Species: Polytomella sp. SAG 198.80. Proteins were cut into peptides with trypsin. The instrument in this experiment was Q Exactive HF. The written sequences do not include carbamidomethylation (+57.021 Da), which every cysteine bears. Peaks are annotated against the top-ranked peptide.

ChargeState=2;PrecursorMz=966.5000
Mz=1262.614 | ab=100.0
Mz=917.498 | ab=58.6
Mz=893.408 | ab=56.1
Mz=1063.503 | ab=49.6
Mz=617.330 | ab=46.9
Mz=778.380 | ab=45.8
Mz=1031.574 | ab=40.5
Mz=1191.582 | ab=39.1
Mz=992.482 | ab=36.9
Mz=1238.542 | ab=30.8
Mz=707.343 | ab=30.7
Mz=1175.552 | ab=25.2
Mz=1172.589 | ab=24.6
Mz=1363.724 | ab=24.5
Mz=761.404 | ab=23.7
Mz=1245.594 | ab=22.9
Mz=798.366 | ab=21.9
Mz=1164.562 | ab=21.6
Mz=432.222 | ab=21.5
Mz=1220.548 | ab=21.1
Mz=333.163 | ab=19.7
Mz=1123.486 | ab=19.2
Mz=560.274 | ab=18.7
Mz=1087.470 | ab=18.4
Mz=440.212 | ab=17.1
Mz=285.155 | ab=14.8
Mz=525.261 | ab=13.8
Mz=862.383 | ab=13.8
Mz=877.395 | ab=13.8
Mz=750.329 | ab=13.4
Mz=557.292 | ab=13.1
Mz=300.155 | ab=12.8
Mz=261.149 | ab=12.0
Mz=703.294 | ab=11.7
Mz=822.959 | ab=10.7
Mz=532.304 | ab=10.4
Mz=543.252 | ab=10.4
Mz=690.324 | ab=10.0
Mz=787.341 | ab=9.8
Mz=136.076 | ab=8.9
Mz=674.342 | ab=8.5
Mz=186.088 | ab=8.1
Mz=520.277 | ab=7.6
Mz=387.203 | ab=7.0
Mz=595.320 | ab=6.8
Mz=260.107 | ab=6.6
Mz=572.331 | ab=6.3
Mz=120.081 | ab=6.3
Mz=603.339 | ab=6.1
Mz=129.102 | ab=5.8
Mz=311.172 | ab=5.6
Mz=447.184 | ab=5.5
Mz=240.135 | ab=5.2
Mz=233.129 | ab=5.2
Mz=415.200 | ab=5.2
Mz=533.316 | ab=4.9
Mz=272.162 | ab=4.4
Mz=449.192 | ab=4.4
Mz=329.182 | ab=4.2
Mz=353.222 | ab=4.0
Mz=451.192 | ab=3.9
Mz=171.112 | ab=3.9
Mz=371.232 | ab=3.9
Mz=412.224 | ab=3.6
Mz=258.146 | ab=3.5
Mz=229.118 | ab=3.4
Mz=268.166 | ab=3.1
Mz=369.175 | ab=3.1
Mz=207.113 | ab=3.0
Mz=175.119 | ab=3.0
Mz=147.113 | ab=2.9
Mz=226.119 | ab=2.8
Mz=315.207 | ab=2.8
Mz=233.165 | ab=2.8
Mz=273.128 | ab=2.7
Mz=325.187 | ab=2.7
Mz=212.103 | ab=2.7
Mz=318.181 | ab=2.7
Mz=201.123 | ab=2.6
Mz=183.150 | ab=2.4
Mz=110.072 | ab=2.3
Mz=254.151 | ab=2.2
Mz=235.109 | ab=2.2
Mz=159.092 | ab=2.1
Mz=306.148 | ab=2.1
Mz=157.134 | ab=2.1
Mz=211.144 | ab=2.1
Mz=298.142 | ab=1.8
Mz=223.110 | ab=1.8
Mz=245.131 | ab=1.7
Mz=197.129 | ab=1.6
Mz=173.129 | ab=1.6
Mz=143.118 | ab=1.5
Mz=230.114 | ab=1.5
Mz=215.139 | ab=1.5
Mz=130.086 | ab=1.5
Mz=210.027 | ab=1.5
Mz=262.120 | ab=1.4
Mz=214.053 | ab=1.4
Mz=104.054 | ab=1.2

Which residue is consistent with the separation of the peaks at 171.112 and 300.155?
The match is glutamate (E): gap 129.043, residue mass 129.043.

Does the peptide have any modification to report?
None to report.

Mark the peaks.
120.08: F immonium, 129.10: y1-18, 130.09: y1-17, 143.12: a2, 147.11: y1, 171.11: b2, 201.12: internal EV-28, 229.12: internal EV, 240.14: internal VSA-18, 258.15: internal VSA, 272.16: a3, 300.16: b3, 318.18: y3, 415.20: y4-17, 432.22: y4, 543.25: y5-17, 557.29: b6, 560.27: y5, 690.32: y6-17, 707.34: y6, 778.38: y7, 893.41: y8, 992.48: y9, 1063.50: y10, 1191.58: y11, 1245.59: y12-17, 1262.61: y12

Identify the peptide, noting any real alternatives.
{"LGEVSAIAQAVDAFQNGNK": "99%"}

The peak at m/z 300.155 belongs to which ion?
m/z 300.155 represents b3, namely the first 3 residues (LGE), charge 1+.

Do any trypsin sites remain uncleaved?
No.

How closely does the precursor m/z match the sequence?
We calculate m/z 966.4947, so the error is +5.5 ppm.

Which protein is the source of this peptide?
5-methyltetrahydropteroyltriglutamate--homocysteine S-methyltransferase (PPAR00522_LOCUS6265, A0A7S0UVU7, Polytomella parva), residues 377 to 395 (other genes whose proteins hold it: 1).